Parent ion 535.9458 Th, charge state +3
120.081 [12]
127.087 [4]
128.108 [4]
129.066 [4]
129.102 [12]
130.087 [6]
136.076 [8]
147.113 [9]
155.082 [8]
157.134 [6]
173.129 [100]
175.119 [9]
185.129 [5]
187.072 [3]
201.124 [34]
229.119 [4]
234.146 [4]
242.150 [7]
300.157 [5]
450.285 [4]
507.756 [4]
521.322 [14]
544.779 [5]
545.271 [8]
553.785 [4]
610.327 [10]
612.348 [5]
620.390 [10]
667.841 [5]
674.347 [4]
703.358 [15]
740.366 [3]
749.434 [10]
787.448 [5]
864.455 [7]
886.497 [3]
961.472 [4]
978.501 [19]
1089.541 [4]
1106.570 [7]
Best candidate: TVAEVQETLAEM[Oxidation]IR, probability 0.85
Molecular formula: C67H116N18O25S | Explained intensity: 62% | Backbone bonds with an ion: 5 of 13 | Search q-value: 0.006 | Protein: Gem-associated protein 5 (GEMIN5, Q8TEQ6) | Residues: 1373-1386 | Taxon: Homo sapiens
Interpreted peaks: 157.134 [int LA-CO], 173.129 [a2], 175.119 [y1], 185.129 [int LA], 201.124 [b2], 229.119 [int EV], 300.157 [int VAE], 544.779 [y9-H2O 2+], 545.271 [y9-NH3 2+], 553.785 [y9 2+], 610.327 [b6-H2O], 667.841 [y11 2+], 703.358 [y12 2+], 961.472 [y8-NH3], 978.501 [y8], 1089.541 [y9-NH3], 1106.570 [y9]

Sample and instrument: Organism(s): Homo sapiens. Experimental condition: treatment: vehicle (DMSO); time: 7 h; method: label-free. Proteolysis was carried out with trypsin. Spectra were acquired by HCD fragmentation.